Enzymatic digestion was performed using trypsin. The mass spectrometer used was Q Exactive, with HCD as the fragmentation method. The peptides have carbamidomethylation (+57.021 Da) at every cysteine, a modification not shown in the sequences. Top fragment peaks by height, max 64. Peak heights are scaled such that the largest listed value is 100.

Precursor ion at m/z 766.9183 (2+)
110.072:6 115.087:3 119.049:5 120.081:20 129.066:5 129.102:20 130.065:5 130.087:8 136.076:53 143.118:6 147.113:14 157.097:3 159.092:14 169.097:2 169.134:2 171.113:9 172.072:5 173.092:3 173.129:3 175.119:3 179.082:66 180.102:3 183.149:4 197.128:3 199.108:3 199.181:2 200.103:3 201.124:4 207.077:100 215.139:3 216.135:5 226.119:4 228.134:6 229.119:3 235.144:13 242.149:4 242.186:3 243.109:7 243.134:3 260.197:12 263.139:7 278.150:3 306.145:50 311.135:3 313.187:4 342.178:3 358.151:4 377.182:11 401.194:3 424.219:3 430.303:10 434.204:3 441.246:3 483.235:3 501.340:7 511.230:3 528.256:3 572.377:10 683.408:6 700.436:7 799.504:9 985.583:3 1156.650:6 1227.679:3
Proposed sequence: [Carbamyl]-YVAGNWVQAAGLLK
Certainty: 0.90
Next best: none
Mods: carbamylation on the N-terminus; Calculated monoisotopic mass: 1531.8147 Da; Explained intensity: 79%; Bond coverage: 12 of 13; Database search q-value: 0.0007; Measured neutral mass: 1531.822 Da
Peak assignments: b1 207.077 | a1 179.082 | immonium Y 136.076 | b2 306.145 | y1-H2O 129.102 | y1 147.113 | immonium W 159.092 | y2 260.197 | b3 377.182 | y6 572.377 | y4 430.303 | y8 799.504 | internal VA 171.113 | y1-NH3 130.087 | y5 501.340 | internal AGN 243.109 | y7 700.436 | internal VQ 228.134 | internal VA-CO 143.118 | y11 1156.650 | y7-NH3 683.408 | internal AG 129.066 | internal GN 172.072 | internal GNW 358.151 | internal AAGL 313.187 | internal AGL 242.149 | internal NWVQ 528.256 | internal QA 200.103 | y12 1227.679 | b4 434.204 | a2 278.150 | y9 985.583 | y2-H2O 242.186 | internal VAGN 342.178